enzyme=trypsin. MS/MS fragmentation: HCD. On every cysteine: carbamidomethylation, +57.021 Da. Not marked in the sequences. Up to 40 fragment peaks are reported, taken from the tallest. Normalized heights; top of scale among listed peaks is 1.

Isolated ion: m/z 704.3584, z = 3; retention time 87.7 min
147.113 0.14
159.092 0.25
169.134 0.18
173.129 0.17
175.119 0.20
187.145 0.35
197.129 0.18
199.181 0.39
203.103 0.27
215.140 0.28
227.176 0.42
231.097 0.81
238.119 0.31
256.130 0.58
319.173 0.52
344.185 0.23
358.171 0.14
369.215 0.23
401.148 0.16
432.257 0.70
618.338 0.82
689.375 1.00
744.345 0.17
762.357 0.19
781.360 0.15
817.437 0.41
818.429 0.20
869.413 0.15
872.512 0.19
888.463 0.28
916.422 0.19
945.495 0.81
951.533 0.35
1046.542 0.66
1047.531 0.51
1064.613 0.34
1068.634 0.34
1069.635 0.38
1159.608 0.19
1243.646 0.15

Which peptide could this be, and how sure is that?
ATTIFDMATLTGAQAWLSGR
ID confidence: 0.99

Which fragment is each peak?
  689.375 y6
  618.338 y5
  945.495 y9
  432.257 y4
  1046.542 y10
  256.130 b3-H2O
  319.173 y3
  1047.531 b10-H2O
  817.437 y7
  187.145 int. TI-CO
  215.140 int. TI
  888.463 y8
  203.103 int. TT
  159.092 Imm-W
  369.215 b4-H2O
  175.119 y1
  762.357 b7-H2O
  197.129 int. TI-H2O
  1243.646 y12-NH3
  358.171 int. TGAQ

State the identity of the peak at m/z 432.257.
The signal at m/z 432.257 is annotated y4: the last 4 residues (LSGR), charge 1+.

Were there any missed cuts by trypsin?
No missed sites.